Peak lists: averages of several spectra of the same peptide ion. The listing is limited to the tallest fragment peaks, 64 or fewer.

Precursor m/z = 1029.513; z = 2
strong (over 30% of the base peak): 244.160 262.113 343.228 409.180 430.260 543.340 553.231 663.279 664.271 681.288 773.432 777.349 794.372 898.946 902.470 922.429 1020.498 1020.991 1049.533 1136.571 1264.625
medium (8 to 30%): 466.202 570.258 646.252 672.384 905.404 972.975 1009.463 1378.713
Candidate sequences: {"NFFGSQLQSFETELSVPK": "very high"}
Formula: C94H140N22O30
Monoisotopic mass: 2057.0106 Da
Share of listed intensity explained: 92%
Bonds covered: 15 of 17
Residues the ladder does not order: N1-F2, P17-K18
Annotation:
b7: 794.372
y16++: 898.946
y10: 1136.571
y2: 244.160
precursor-NH3++: 1020.991
b3: 409.180
b8: 922.429
b6: 681.288
y7: 773.432
y11: 1264.625
precursor-H2O++: 1020.498
b7-NH3: 777.349
y8: 902.470
y9: 1049.533
b6-H2O: 663.279
y4: 430.260
b6-NH3: 664.271
y5: 543.340
b5: 553.231
y3: 343.228
b2: 262.113
b4: 466.202
y6: 672.384
b8-NH3: 905.404
b9: 1009.463

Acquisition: The sample originates from Zea mays. The data were collected using CID fragmentation.